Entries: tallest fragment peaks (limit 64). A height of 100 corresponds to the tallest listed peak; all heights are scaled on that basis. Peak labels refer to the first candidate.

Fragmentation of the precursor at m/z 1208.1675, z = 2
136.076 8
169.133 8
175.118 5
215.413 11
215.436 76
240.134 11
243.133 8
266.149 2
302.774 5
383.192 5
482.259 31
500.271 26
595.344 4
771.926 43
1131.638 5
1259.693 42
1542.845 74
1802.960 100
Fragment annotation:
ion	m/z
y1	175.118
y10	1131.638
y12	1259.693
y15	1542.845
y15++	771.926
y17	1802.960
b5	500.271
b3-H2O	240.134
b5-H2O	482.259
b6-H2O	595.344
IE internal	243.133
immonium Y	136.076
Candidate peptides:
1. GTVIELPYPSVGATEQTLLTAVR: probable, 90%
Modified residues: none
Molecular formula: C108H179N27O35
Share of listed intensity explained: 77%
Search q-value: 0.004
Precursor neutral mass: 2414.320 Da
Residues the ladder does not order: G1-E5, P7-Y8, P9-V11, G12-A13, T14-V22

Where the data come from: Experimental condition: organism: Homo sapiens (ancient); material: dental calculus; extract: demineralized, SP3 protein extraction. Enzyme: trypsin. Spectra from Q Exactive.